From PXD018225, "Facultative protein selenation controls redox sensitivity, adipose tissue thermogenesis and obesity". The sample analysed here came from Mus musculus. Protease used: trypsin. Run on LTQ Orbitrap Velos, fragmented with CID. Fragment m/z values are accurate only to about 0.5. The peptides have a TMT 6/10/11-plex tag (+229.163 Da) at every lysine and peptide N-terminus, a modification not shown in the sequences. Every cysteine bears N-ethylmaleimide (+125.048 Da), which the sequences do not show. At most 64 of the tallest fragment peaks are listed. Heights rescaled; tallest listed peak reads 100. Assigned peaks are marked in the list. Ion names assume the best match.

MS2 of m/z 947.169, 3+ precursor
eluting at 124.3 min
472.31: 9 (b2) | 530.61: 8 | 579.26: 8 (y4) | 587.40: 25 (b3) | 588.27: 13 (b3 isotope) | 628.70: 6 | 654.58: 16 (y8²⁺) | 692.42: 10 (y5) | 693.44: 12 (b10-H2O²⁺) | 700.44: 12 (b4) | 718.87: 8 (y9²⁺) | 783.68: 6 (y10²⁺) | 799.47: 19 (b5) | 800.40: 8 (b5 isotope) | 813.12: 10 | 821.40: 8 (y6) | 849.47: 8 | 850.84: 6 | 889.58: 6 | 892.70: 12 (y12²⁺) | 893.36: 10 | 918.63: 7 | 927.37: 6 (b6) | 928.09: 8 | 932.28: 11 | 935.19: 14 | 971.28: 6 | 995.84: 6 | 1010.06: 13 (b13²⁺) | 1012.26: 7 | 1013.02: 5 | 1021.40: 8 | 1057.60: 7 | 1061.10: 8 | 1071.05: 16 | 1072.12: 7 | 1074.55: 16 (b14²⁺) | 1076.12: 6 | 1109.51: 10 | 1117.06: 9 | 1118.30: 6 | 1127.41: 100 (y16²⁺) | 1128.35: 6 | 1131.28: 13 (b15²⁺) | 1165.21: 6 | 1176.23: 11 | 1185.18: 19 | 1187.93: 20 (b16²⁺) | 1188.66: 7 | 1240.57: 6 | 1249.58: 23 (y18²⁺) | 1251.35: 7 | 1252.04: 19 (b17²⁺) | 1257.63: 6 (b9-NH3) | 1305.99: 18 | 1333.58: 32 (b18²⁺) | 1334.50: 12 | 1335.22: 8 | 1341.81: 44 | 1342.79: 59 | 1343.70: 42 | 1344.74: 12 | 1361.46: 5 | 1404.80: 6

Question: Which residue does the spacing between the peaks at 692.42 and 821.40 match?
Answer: That is a gap of 128.98, so it matches glutamate (E) (residue mass 129.04).

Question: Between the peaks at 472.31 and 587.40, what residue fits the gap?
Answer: A difference of 115.09 is observed; it matches aspartate (D), residue mass 115.03.

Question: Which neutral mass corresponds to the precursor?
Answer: Multiplying (m/z − 1.00728) by 3 gives a neutral mass of 2838.485 Da.

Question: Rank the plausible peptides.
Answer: LEDLVQESMEEKEELLQYR [99%]

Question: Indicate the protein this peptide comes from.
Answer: Dystonin (Dst, A0A087WPR7), residues 517 to 535.

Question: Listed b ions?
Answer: b2, b3, b4, b5, b6, b13, b14, b15, b16, b17 and b18.